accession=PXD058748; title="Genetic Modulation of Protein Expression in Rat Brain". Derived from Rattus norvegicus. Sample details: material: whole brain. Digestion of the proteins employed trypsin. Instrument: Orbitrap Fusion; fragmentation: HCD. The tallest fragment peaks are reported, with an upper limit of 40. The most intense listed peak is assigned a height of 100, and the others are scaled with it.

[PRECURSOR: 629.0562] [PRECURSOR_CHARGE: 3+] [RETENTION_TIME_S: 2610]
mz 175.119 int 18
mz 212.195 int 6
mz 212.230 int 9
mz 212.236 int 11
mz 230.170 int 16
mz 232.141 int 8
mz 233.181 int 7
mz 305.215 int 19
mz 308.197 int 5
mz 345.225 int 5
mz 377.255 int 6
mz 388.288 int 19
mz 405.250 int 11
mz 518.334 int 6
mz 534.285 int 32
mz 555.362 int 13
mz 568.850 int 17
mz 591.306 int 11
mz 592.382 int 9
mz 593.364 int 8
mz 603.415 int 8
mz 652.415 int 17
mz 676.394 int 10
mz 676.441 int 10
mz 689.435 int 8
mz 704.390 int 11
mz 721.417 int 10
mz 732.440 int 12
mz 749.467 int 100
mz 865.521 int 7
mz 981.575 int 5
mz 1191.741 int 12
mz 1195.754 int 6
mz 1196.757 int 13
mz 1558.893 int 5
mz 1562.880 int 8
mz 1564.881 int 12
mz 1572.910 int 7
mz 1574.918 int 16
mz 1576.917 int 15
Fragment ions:
* 175.119 = y(1) +R
* 232.141 = y(2) +G
* 345.225 = y(3) +I
* 555.362 = y(5) +PI
* 652.415 = y(6) +P
* 749.467 = y(7) +P
* 676.441 = y(10) 2+ +GLK(tmtpro)
* 534.285 = b(3) +(tmtpro)-GGD
* 591.306 = b(4) +G
* 704.390 = b(5) +L
* 568.850 = b(6) 2+ +K(tmtpro)
* 732.440 = y(7)-NH3
* 676.394 = a(5)
* 308.197 = int. PPI
* 405.250 = int. PPPI
* 518.334 = int. PPPII
* 603.415 = int. GLK(tmtpro)
* 305.215 = intact tag
Best match: (tmtpro)-GGDGLK(tmtpro)PPPIIGR
How sure: 99%
Other candidates: none in contention
Mods: a TMTpro tag on the N-terminus and a TMTpro tag on K6 | Share of listed intensity explained: 59% | Bonds covered: 9 of 12 | Protein match: Obg-like ATPase 1 (Ola1, A0JPJ7) | Protein positions: 6-18 | Taxon: Rattus norvegicus | Residues the ladder does not order: G1-D3, P9-I10